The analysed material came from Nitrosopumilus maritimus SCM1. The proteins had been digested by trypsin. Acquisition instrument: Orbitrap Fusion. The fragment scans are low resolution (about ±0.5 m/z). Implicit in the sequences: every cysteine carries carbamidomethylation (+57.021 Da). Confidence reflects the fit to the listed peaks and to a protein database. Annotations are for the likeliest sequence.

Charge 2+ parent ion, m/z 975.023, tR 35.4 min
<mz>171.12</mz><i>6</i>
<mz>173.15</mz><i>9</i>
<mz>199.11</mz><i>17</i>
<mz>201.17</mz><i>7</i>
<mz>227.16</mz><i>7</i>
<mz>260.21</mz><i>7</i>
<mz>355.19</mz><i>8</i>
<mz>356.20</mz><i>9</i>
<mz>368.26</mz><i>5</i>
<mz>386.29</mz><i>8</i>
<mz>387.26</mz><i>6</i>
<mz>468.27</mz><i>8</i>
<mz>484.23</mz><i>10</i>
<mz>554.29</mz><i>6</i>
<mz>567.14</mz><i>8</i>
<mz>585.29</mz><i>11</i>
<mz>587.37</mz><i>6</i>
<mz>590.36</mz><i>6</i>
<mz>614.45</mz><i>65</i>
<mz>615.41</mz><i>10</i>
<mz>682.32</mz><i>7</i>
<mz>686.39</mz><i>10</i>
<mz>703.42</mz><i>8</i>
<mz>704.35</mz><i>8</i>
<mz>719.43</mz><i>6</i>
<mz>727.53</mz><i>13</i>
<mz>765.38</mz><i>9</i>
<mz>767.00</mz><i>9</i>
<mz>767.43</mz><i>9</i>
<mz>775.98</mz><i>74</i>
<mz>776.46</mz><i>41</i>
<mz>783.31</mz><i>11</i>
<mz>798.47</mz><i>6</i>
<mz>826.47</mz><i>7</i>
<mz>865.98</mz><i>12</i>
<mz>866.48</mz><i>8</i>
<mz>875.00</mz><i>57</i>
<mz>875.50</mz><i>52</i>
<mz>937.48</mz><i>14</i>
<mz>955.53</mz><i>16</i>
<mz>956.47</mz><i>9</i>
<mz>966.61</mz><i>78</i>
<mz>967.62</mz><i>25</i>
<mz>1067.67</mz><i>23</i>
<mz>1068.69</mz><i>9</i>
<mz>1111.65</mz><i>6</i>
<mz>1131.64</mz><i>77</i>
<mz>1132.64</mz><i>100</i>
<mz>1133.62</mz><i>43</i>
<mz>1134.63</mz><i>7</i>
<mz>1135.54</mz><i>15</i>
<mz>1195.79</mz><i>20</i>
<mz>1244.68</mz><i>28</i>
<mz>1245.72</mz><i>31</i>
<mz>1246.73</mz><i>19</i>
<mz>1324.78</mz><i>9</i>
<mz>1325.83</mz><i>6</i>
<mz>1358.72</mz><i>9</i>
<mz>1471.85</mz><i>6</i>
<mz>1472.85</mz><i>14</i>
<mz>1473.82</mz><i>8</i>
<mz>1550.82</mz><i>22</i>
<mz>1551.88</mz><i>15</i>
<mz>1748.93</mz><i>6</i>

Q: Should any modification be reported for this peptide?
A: No modifications to list.

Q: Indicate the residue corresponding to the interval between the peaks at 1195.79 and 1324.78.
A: The interval measures 128.99 and matches glutamate (E), residue mass 129.04.

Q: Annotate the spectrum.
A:
mz,ion
173.15,a2
201.17,b2
260.21,y2
468.27,a5
614.45,y5
615.41,y5 isotope
727.53,y6
767.00,y14-18^2+
775.98,y14^2+
798.47,y7
826.47,y15^2+
865.98,y16-18^2+
875.00,y16^2+
955.53,a9
966.61,y9
967.62,y9 isotope
1067.67,y10
1068.69,y10 isotope
1195.79,y11
1324.78,y12
1325.83,y12 isotope
1550.82,y14
1551.88,y14 isotope
1748.93,y16

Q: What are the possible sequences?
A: TVPTPEEQTPAAIPAWIK (confidence 0.99)

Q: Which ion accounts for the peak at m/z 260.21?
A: The ion at m/z 260.21 is y2, corresponding to the last 2 residues (IK), charge 1+.

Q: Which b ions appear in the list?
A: b2.

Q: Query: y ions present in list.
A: y2, y5, y6, y7, y9, y10, y11, y12, y14, y15 and y16.

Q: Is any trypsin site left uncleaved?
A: No missed sites.